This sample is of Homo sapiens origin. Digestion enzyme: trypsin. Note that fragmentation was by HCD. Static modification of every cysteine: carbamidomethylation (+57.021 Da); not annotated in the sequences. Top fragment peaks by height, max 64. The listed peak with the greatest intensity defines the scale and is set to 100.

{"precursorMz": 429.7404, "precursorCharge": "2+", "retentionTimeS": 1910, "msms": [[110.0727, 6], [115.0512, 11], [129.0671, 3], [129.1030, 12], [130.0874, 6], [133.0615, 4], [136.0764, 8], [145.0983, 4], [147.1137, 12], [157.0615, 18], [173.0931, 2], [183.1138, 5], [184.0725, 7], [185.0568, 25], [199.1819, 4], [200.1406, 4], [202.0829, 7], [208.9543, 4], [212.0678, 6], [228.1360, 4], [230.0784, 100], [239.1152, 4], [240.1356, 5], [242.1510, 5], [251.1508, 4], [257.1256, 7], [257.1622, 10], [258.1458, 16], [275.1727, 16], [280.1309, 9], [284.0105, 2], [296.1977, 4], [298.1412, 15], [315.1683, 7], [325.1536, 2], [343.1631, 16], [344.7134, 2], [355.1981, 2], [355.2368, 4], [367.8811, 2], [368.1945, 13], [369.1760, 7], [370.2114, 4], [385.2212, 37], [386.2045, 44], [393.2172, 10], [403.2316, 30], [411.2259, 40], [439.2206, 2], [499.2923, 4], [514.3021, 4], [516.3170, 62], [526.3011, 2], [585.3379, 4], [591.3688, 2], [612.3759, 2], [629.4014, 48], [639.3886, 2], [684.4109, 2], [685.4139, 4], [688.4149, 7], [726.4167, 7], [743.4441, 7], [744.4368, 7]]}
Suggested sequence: NN(deam)LIQQK 0.55; or N(deam)NLIQQK 0.45
Peak assignments, assuming the first: y1-H2O (129.1030) | y1-NH3 (130.0874) | y1 (147.1137) | a2 (202.0829) | b2-H2O (212.0678) | b2 (230.0784) | int IQ (242.1510) | int QQ (257.1256) | y2-H2O (257.1622) | y2-NH3 (258.1458) | y2 (275.1727) | a3 (315.1683) | b3-H2O (325.1536) | b3 (343.1631) | int LIQ (355.2368) | int IQQ (370.2114) | y3-H2O (385.2212) | y3-NH3 (386.2045) | y3 (403.2316) | b4-NH3 (439.2206) | y4-NH3 (499.2923) | y4 (516.3170) | y5-NH3 (612.3759) | y5 (629.4014)